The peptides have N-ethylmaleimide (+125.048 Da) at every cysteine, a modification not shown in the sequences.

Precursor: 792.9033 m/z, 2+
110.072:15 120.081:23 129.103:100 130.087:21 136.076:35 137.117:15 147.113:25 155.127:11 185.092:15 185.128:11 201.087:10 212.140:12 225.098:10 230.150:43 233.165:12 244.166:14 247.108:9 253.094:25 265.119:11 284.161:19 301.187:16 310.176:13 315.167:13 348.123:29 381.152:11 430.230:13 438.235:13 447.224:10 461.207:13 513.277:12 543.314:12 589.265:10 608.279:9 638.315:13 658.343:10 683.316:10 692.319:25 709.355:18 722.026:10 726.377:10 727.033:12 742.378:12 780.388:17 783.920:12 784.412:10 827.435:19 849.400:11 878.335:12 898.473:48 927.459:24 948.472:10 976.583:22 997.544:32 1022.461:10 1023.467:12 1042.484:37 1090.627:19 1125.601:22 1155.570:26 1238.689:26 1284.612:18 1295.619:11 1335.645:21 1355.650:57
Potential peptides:
#1 TKAELDFAAAEQYK, probability 99%
Source protein: protein-serine/threonine phosphatase (PpD3, Q9VH81)
Location: 40-53
Species: Drosophila melanogaster
Measured neutral mass: 1583.792 Da
What each peak is:
imm F: 120.081
y1-H2O: 129.103
y1-NH3: 130.087
imm Y: 136.076
y1: 147.113
int(AE): 201.087
b2-H2O: 212.140
b2: 230.150
b3-NH3: 284.161
b3: 301.187
y2: 310.176
b4: 430.230
y3: 438.235
int(LDFA): 447.224
b5: 543.314
y5: 638.315
b6: 658.343
y6-NH3: 692.319
y6: 709.355
y13^2+: 742.378
y7: 780.388
y8: 927.459
y9: 1042.484
y10: 1155.570
y11: 1284.612
y12: 1355.650

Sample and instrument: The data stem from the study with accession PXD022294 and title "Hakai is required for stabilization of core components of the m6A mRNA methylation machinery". Organism of origin: Drosophila melanogaster. Proteins were proteolysed with trypsin. Fragmentation by HCD; spectra measured on Q Exactive Plus.